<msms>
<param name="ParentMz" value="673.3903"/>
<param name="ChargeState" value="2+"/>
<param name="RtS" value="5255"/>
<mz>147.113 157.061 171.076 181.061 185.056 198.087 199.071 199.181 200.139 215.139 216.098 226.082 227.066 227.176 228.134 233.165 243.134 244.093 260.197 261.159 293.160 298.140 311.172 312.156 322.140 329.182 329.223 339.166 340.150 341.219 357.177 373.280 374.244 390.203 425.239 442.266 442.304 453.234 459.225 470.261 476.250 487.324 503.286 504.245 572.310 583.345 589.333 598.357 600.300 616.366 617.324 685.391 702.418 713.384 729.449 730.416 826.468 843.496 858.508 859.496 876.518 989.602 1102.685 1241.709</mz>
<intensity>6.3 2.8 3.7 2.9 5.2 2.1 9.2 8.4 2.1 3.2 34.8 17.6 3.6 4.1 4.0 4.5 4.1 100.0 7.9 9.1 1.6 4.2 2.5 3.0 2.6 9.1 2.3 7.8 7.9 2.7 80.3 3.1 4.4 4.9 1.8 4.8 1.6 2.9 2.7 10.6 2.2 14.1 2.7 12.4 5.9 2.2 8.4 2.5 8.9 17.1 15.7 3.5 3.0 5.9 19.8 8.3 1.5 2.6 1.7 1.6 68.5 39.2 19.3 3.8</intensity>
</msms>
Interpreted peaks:
- 147.113: y(1)
- 199.181: int LI-28
- 200.139: int NI-28
- 215.139: int EL-28
- 216.098: a(2)
- 226.082: b(2)-18
- 227.066: b(2)-17
- 227.176: int LI
- 228.134: int NI
- 233.165: int IF-28
- 243.134: int EL
- 244.093: b(2)
- 260.197: y(2)
- 261.159: int IF
- 329.182: a(3)
- 339.166: b(3)-18
- 340.150: b(3)-17
- 341.219: int NIL
- 357.177: b(3)
- 373.280: y(3)
- 374.244: int LIF
- 390.203: int FLE
- 442.266: a(4)
- 453.234: b(4)-17
- 470.261: b(4)
- 487.324: y(4)
- 503.286: int ELIF
- 504.245: int FLEN
- 589.333: a(5)
- 598.357: y(5)-18
- 600.300: b(5)-17
- 616.366: y(5)
- 617.324: b(5)
- 702.418: a(6)
- 713.384: b(6)-17
- 729.449: y(6)
- 730.416: b(6)
- 858.508: y(7)-18
- 859.496: y(7)-17
- 876.518: y(7)
- 989.602: y(8)
- 1102.685: y(9)
Match: NELIFLENILK (0.99)
Calculated monoisotopic mass: 1344.7653 Da
Precursor mass error: +0.6 ppm
Explained intensity: 90%
Bond coverage: 9 of 10
Source protein: ethanolamine kinase (EHI_152340, C4LSS1)
Residues: 224-234
Precursor neutral mass: 1344.766 Da
Residues the ladder does not order: N1-E2

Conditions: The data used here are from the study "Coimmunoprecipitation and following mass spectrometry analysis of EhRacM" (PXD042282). Organism(s): Entamoeba histolytica HM-1:IMSS. Conditions of this sample: strain: HM-1:IMSS; material: trophozoites; genotype: empty vector (pEhEx-HA mock); treatment: DSP crosslinking; medium: BIS medium; extract: anti-HA co-immunoprecipitation eluate. Proteolysis was carried out with trypsin. Which instrument? Orbitrap Fusion Lumos.